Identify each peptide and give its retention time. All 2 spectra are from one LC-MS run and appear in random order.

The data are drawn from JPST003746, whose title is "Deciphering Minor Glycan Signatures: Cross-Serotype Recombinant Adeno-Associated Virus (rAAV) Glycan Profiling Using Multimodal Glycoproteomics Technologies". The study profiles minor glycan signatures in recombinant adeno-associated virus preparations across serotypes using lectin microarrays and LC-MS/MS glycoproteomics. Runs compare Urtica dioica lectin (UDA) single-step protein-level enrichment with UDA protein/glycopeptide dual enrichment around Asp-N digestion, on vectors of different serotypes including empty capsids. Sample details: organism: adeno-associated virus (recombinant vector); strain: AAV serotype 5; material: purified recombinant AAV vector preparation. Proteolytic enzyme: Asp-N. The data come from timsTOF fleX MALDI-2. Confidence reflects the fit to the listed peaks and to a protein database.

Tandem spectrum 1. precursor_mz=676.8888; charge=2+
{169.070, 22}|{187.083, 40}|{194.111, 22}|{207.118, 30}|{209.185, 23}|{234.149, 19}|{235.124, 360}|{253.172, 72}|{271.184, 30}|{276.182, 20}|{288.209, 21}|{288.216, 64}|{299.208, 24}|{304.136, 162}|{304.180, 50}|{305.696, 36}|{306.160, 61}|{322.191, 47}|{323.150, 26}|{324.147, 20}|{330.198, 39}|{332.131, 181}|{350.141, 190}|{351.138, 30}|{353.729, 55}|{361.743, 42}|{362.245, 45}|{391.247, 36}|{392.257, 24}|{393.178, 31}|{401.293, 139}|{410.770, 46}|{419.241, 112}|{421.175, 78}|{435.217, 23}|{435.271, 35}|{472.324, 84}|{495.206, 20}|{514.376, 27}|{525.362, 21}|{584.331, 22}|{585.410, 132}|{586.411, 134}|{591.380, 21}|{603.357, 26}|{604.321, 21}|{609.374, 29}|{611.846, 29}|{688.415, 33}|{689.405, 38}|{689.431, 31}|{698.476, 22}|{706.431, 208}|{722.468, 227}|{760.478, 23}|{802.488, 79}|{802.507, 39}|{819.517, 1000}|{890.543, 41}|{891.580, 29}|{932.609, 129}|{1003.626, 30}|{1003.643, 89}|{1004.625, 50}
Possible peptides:
1. EGYALPHAILRL (near certain, 99%)
Annotated peaks:
288.21	y2
401.29	y3
514.38	y4
585.41	y5
722.47	y6
361.74	y6++
819.52	y7
932.61	y8
1003.64	y9
350.14	b3
421.18	b4
802.49	y7-NH3
332.13	b3-H2O
393.18	a4
306.16	internal PHA
322.19	internal HAI
419.24	internal ALPH
435.27	internal HAIL
Recorded at 73.3 min

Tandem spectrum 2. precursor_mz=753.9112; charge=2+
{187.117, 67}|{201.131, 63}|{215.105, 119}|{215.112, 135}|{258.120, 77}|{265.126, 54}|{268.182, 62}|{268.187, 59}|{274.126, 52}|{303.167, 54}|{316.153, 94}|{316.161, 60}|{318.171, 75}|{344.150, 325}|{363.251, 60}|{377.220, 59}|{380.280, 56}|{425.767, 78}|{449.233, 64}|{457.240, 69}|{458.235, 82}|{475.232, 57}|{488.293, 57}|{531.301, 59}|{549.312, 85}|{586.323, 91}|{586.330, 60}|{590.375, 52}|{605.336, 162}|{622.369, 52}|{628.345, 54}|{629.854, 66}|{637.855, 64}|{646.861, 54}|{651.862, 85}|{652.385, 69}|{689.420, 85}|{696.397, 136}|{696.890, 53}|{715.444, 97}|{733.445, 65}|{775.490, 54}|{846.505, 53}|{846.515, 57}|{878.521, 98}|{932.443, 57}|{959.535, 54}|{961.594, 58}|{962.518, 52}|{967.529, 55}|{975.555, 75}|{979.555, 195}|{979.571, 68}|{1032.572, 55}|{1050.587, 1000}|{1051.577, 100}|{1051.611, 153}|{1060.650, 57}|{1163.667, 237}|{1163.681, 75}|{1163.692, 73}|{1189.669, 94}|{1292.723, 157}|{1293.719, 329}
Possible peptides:
1. DVEIATYRKLLEG (near certain, 99%)
Annotated peaks:
318.17	y3
715.44	y6
878.52	y7
979.56	y8
1050.59	y9
1163.68	y10
1292.72	y11
646.86	y11++
696.40	y12++
215.11	b2
344.15	b3
1189.67	b10
651.86	b11++
962.52	y8-NH3
1032.57	y9-H2O
637.86	y11-H2O++
586.33	b10-H2O++
316.15	a3
549.31	internal TYRK
Recorded at 66.5 min